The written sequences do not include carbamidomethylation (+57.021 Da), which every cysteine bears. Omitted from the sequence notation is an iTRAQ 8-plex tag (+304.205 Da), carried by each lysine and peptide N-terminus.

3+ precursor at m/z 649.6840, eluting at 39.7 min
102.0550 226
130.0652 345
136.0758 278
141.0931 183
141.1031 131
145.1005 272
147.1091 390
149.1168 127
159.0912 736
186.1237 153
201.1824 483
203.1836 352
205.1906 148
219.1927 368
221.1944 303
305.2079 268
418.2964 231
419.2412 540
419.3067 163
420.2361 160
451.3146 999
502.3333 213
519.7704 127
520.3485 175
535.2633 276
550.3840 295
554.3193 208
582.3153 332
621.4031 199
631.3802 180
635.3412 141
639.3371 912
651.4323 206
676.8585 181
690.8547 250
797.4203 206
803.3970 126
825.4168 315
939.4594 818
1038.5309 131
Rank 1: NYGWNVEETVK (confident, 99%)
Modified residues: only the fixed ones
Elemental formula: C74[13C]14H135N21[15N]2O26
Monoisotopic mass: 1946.0359 Da
Precursor mass error: -2.9 ppm
Intensity explained: 47%
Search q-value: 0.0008
Neutral mass: 1946.030 Da
Peak identities: {"y1": 451.3146, "b3": 639.3371, "b5": 939.4594, "immonium W": 159.0912, "b2": 582.3153, "b4": 825.4168, "y2": 550.3840, "immonium Y": 136.0758, "immonium E": 102.0550, "a2": 554.3193, "y3": 651.4323, "a4": 797.4203, "b6": 1038.5309}

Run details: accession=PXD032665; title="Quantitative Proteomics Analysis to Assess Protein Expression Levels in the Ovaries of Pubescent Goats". Source species: Capra hircus. Sample details: strain: Anhui white goat; material: ovary; itraq mix: prepubertal and pubertal ovaries. Digest: trypsin. The spectra were recorded on Q Exactive HF.